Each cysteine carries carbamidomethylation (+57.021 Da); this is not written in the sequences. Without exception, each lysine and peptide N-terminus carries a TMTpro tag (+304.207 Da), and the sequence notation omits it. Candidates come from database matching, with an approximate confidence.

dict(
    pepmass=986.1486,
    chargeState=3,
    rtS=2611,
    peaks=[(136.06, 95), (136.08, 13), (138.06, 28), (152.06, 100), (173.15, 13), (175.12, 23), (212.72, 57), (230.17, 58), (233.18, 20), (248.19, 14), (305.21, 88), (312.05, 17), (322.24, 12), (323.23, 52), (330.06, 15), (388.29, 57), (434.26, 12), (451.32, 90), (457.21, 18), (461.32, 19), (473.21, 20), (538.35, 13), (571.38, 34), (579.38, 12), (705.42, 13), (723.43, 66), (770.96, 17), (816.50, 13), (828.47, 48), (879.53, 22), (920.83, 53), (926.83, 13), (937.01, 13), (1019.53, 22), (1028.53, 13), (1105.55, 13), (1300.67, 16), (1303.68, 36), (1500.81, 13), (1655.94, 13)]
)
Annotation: y1 451.32, y2 579.38, b1 461.32, b4 816.50, b7(2+) 770.96, b8 1655.94, b8(2+) 828.47, y4-H3PO4 705.42, b12-H3PO4(2+) 1028.53, Y immonium 136.08, whole tag 305.21
Sequence: RQINYKEDSES(ph)DGS(ph)QK (about even); alternatively RQINYKEDS(ph)ES(ph)DGSQK (less likely); alternatively RQINYKEDS(ph)ESDGS(ph)QK (less likely)
The site of the modification is ambiguous.
Protein match: Remodeling and spacing factor 1 (Rsf1, E9PWW9)
Organism: Mus musculus
Measured neutral mass: 2955.424 Da

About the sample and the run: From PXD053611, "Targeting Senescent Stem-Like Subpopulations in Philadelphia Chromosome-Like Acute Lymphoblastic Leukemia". Source organism: Mus musculus. Sample details: run type: fraction series; material: leukemia cells from xenograft; health: CRLF2-rearranged Ph-like B-cell acute lymphoblastic leukemia; treatment: ruxolitinib in vivo; extract: TiO2 phosphopeptide enrichment; mixed channels: ruxolitinib 0, 3, 7, 28, 56 days in two xenograft models; fraction: 15. Proteolysis was carried out with trypsin. Tandem mass spectra were obtained on Q Exactive HF by means of HCD fragmentation.